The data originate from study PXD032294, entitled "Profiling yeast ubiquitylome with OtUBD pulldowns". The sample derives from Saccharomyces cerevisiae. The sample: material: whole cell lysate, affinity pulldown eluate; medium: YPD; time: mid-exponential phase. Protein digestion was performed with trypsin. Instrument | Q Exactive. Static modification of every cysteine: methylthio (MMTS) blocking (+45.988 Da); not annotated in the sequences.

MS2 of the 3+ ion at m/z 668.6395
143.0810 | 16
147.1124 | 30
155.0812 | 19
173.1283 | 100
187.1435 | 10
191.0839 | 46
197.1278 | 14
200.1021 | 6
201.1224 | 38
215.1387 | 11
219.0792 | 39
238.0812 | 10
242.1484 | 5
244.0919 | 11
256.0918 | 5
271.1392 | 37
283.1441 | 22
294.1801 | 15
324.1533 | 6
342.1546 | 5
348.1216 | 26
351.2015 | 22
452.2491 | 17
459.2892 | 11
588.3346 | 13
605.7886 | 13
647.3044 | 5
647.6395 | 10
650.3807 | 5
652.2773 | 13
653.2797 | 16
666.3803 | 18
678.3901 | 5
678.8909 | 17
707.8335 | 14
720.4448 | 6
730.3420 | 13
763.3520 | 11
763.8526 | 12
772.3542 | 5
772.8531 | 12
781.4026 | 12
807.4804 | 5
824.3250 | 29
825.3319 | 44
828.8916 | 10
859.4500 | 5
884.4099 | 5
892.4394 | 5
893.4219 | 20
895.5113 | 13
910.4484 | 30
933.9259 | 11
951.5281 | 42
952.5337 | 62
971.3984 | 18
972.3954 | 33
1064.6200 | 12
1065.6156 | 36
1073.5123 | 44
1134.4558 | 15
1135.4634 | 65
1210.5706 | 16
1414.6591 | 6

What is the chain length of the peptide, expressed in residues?
The peptide is 17 residues long.

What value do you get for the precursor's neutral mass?
Neutral mass = 3 × (m/z − 1.00728) = 2002.897 Da.

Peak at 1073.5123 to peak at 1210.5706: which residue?
The gap equals 137.0583 and corresponds to histidine (H), which has a residue mass of 137.0589.

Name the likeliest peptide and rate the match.
M(ox)AEIEGFHYEDTLTGFK (prob. 0.99)

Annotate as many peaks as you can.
{"147.11": "y1+", "294.18": "y2+", "351.20": "y3+", "452.25": "y4+", "666.38": "y6+", "781.40": "y7+", "910.45": "y8+", "1073.51": "y9+", "1210.57": "y10+", "605.79": "y10++", "1414.66": "y12+", "707.83": "y12++", "772.35": "y13++", "828.89": "y14++", "893.42": "y15++", "219.08": "b2+", "348.12": "b3+", "892.44": "y8-H2O+", "763.35": "y13-H2O++", "884.41": "y15-H2O++", "155.08": "b2-CH4SO+", "730.34": "b7-CH4SO+", "191.08": "a2+", "647.30": "parent-CH4SO+++", "342.15": "internal-GFH", "647.64": "parent-CH4SO+++ isotope", "763.85": "y13-H2O++ isotope"}

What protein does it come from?
Phosphoribomutase (PRM15, Q03262), residues 391 to 407.

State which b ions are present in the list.
b2 and b3.

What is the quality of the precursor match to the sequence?
Error -0.8 ppm vs. calculated m/z 668.6400.

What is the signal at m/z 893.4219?
m/z 893.4219, ion y15++, the last 15 residues (EIEGFHYEDTLTGFK), charge 2+.